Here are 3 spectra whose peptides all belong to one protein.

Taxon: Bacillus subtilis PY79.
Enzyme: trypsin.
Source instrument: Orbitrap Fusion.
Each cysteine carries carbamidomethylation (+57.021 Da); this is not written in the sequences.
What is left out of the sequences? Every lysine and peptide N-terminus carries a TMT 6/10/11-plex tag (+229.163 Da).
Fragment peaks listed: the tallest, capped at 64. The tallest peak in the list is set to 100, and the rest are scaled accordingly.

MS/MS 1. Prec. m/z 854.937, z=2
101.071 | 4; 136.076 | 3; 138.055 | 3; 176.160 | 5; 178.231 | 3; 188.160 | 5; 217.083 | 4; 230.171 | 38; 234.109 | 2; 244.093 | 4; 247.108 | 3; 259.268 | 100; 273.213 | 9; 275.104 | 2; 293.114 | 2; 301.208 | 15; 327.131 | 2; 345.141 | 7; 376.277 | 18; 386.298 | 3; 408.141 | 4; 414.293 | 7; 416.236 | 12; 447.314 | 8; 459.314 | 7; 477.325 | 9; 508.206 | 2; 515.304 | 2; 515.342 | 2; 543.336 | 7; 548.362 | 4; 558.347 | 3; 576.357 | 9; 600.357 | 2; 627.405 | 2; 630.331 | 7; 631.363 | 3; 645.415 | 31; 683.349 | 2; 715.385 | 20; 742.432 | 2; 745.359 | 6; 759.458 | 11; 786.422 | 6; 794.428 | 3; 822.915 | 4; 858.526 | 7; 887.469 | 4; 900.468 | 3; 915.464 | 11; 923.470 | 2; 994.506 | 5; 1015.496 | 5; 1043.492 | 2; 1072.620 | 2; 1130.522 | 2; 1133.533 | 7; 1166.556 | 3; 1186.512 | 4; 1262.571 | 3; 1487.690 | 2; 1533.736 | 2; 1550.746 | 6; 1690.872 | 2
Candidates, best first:
1) ALEGDAEW[Dioxidation]EAK [0.90]
Ions assigned: 230.171 -> intact tag; 244.093 -> internal GDA; 273.213 -> a1; 301.208 -> b1; 376.277 -> y1; 386.298 -> a2; 414.293 -> b2; 447.314 -> y2; 515.342 -> a3; 543.336 -> b3; 558.347 -> y3-H2O; 576.357 -> y3; 600.357 -> b4; 715.385 -> b5; 786.422 -> b6; 794.428 -> y4; 887.469 -> a7; 915.464 -> b7; 923.470 -> y5; 994.506 -> y6; 1133.533 -> b8; 1166.556 -> y8; 1262.571 -> b9

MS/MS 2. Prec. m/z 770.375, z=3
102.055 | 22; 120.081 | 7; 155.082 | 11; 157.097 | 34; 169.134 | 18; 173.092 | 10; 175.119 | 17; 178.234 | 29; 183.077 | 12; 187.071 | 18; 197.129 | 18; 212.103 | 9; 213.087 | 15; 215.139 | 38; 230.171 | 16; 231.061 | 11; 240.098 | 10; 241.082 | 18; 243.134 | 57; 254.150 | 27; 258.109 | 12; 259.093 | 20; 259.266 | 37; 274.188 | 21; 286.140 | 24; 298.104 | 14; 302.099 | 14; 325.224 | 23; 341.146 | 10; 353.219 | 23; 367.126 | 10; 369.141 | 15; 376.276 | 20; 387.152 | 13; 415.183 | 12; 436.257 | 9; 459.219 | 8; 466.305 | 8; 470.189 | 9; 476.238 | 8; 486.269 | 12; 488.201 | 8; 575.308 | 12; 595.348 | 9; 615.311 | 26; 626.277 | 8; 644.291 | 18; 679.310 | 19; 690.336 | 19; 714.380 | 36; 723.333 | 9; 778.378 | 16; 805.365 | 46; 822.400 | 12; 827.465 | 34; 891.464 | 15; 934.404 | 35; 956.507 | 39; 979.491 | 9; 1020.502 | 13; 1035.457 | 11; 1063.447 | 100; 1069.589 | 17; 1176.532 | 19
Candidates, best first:
1) DMVDDEELLELVEM[Oxidation]EVR [0.99]
Ions assigned: 102.055 -> imm(E); 175.119 -> y1; 230.171 -> intact tag; 274.188 -> y2; 476.238 -> b2; 486.269 -> y4-CH4SO; 575.308 -> b3; 615.311 -> y5-CH4SO; 679.310 -> y5; 690.336 -> b4; 714.380 -> y6-CH4SO; 778.378 -> y6; 805.365 -> b5; 827.465 -> y7-CH4SO; 891.464 -> y7; 934.404 -> b6; 956.507 -> y8-CH4SO; 1020.502 -> y8; 1035.457 -> a7; 1063.447 -> b7; 1069.589 -> y9-CH4SO; 1176.532 -> b8

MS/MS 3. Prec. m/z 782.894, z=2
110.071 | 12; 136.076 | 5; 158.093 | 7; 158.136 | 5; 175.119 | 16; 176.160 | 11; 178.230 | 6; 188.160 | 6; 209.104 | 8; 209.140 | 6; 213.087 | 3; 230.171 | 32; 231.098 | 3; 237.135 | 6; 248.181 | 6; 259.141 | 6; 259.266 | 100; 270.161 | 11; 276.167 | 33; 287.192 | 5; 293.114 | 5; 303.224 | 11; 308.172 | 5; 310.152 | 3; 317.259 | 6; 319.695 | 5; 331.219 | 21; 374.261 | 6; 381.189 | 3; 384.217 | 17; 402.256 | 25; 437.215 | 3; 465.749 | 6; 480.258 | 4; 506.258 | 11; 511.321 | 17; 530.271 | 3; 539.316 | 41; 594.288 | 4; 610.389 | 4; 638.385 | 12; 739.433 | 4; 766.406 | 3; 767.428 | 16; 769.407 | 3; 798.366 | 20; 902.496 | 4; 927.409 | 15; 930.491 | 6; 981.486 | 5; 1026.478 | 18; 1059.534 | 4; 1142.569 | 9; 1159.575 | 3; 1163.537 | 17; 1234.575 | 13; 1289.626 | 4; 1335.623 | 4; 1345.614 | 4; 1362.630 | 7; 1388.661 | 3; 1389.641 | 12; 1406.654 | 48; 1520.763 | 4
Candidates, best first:
1) TAHVEYETETR [0.99]
Ions assigned: 110.071 -> imm(H); 136.076 -> imm(Y); 158.093 -> y1-NH3; 175.119 -> y1; 209.104 -> internal AH; 209.140 -> internal HV-CO; 213.087 -> internal ET-H2O; 230.171 -> intact tag; 231.098 -> internal ET; 237.135 -> internal HV; 259.141 -> y2-NH3; 276.167 -> y2; 293.114 -> internal EY; 303.224 -> a1; 308.172 -> internal AHV; 331.219 -> b1; 374.261 -> a2; 384.217 -> b5(2+); 402.256 -> b2; 437.215 -> internal AHVE; 465.749 -> b6(2+); 506.258 -> y4; 511.321 -> a3; 530.271 -> b7(2+); 539.316 -> b3; 610.389 -> a4; 638.385 -> b4; 739.433 -> a5; 767.428 -> b5; 798.366 -> y6; 902.496 -> a6; 927.409 -> y7; 930.491 -> b6; 1026.478 -> y8; 1059.534 -> b7; 1142.569 -> b8-H2O; 1163.537 -> y9; 1234.575 -> y10; 1289.626 -> b9

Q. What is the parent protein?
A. Elongation factor Tu (tuf, P33166).

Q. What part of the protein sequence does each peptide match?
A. TAHVEYETETR (66-76), DMVDDEELLELVEMEVR (140-156), ALEGDAEWEAK (179-189).

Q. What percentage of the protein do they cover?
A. The peptides include 39 of the 396 residues of the protein (10%).